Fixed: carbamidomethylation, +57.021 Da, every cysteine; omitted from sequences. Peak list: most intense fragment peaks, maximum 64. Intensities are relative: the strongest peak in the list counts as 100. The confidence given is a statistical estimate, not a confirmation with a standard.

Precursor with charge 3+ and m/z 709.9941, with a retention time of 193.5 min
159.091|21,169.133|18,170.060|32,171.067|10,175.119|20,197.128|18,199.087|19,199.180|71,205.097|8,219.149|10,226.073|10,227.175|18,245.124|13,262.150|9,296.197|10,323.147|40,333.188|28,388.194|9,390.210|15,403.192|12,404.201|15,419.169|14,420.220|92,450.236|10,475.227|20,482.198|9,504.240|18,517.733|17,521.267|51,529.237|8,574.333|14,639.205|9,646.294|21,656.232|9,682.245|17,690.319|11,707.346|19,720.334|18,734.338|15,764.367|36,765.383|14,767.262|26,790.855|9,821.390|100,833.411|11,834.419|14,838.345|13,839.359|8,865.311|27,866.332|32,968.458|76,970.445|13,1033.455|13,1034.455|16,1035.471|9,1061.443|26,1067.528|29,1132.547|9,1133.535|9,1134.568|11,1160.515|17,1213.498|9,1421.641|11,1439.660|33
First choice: LIDQDQVPVVFGGWTSASR plus an iron(III) ion in place of three protons (+52.911 Da), site not determined
Match confidence: strong
Measured neutral mass: 2126.960 Da
Labelled peaks:
m/z 159.09: imm. W
m/z 169.13: internal VP-CO
m/z 175.12: y1
m/z 197.13: internal VP
m/z 199.18: a2
m/z 205.10: internal FG
m/z 227.18: b2
m/z 245.12: y2-NH3
m/z 262.15: y2
m/z 296.20: internal VPV
m/z 333.19: y3
m/z 403.19: y4-NH3
m/z 420.22: y4
m/z 504.24: y5-NH3
m/z 521.27: y5
m/z 690.32: y6-NH3
m/z 707.35: y6
m/z 764.37: y7
m/z 821.39: y8
m/z 968.46: y9
m/z 1033.46: a9
m/z 1034.46: a9 isotope
m/z 1061.44: b9
m/z 1067.53: y10
m/z 1160.52: b10

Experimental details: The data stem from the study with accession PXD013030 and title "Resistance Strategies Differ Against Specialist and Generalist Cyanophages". Sample details: organism: Synechococcus; treatment: cyanophage infection. Digestion was done with trypsin. Fragmentation: HCD; instrument: Q Exactive.